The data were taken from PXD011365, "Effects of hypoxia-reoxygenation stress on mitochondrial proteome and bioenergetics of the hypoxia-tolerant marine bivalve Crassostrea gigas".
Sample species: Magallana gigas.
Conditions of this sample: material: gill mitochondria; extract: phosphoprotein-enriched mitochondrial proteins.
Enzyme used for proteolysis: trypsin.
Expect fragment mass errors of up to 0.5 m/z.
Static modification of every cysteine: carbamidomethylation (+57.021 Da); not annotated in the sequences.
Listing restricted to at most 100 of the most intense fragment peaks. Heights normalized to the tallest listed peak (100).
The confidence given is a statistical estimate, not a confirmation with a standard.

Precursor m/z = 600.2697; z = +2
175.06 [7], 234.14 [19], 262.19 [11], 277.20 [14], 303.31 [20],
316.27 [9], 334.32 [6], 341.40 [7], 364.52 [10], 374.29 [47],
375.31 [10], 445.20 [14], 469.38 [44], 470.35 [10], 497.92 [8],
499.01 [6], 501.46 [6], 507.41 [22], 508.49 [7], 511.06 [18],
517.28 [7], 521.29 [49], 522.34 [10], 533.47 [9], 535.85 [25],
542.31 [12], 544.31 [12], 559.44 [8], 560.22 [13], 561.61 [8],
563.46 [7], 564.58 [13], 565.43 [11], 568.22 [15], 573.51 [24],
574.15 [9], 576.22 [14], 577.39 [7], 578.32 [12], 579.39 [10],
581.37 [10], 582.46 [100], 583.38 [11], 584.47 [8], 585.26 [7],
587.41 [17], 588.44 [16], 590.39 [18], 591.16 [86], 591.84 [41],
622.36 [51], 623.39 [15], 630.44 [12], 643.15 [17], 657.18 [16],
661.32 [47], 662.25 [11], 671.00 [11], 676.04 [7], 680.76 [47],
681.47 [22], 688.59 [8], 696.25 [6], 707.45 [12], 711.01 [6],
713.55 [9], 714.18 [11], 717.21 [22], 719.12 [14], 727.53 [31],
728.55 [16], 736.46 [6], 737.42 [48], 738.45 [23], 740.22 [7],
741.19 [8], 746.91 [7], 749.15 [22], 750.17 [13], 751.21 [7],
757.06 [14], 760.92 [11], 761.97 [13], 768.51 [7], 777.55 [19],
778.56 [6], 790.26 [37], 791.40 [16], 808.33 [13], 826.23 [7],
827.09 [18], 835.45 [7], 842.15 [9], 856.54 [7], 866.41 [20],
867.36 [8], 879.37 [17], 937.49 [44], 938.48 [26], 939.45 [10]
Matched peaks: {"591.16": "precursor-H2O++", "622.36": "y5+", "521.29": "y4+", "737.42": "y6+", "374.29": "y3+", "661.32": "b6-H2O+", "535.85": "y9++", "738.45": "y6+ isotope", "507.41": "y8++", "303.31": "y2+", "866.41": "y7+", "879.37": "b8-H2O+", "623.39": "y5+ isotope", "445.20": "b4-H2O+", "808.33": "b7-H2O+", "560.22": "b5-H2O+", "578.32": "b5+", "662.25": "b6-H2O+ isotope", "522.34": "y4+ isotope", "375.31": "y3+ isotope", "867.36": "y7+ isotope", "826.23": "b7+", "175.06": "y1+", "334.32": "b3+"}
Interpretation: EGFEDTFAQR
ID confidence: 0.99
PTMs: none | Formula: C52H74N14O19 | Precursor error: -0.5 ppm | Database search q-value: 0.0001 | Organism: Magallana gigas